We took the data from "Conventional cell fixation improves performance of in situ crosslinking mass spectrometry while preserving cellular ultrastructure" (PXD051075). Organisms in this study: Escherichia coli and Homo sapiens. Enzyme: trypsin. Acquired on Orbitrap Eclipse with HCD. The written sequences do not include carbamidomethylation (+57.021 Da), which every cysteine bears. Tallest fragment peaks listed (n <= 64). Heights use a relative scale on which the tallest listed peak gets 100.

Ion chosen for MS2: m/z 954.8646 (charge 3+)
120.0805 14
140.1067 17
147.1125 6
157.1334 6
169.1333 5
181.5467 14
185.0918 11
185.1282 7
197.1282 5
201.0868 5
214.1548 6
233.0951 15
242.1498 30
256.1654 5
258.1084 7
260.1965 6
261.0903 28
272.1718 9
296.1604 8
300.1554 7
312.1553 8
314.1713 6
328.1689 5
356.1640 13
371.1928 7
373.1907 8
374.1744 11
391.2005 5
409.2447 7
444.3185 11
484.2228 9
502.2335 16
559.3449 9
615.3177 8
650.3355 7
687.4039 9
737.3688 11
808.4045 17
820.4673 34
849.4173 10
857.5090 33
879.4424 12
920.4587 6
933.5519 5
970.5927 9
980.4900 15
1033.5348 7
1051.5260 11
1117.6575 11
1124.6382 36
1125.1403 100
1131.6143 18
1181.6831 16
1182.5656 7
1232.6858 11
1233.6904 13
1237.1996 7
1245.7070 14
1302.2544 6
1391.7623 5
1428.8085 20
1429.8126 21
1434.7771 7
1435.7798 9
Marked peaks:
147.11 y1 +K
260.20 y2 +I
444.32 y3 +K(+56.03)
559.34 y4 +D
687.40 y5 +Q
857.51 y7 +GL
970.59 y8 +L
1117.66 y9 +F
1232.69 y10 +D
1428.81 y12 +PV
1124.64 y20²⁺
261.09 b2 +EM
374.17 b3 +I
502.23 b4 +Q
615.32 b5 +L
1434.78 b13
356.16 b3-H2O
484.22 b4-H2O
233.10 a2
312.16 int DPV
373.19 int MIQ
120.08 Imm-F
1233.69 y10 13C
1429.81 y12 13C
1435.78 b13 13C
Call: EMIQLPGARPILDPVDFLGLQDK(+56.03)IK - highly likely, 90%
Mass error: -0.2 ppm | Taxon: Homo sapiens | Measured neutral mass: 2861.572 Da